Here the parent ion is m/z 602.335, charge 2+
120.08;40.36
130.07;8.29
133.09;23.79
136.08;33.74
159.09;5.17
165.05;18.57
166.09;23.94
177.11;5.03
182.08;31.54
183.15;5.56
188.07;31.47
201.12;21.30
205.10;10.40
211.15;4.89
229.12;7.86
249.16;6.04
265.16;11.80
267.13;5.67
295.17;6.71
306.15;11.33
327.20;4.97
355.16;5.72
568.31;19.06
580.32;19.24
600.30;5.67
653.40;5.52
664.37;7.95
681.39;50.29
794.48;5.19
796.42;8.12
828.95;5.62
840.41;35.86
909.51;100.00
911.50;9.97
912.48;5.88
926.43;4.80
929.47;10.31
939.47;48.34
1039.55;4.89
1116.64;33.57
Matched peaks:
y1 182.08
y2 295.17
b2 211.15
b6 568.31
b7 681.39
b8 794.48
b9 909.51
b7-NH3 664.37
a2 183.15
a7 653.40
Y immonium 136.08
Likeliest peptide: LPVSGNLIDLY 95%
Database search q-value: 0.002
Organism: Homo sapiens
Precursor neutral mass: 1202.655 Da

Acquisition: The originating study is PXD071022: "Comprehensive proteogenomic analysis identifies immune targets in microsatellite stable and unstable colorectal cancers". Taxonomy: Homo sapiens. Sample conditions: material: primary tumor tissue (sigmoid colon); clinical group: colon adenocarcinoma; extract: HLA class I peptides (W6/32 immunoprecipitation). These are peptides measured without any protease digest. Source instrument: Orbitrap Ascend.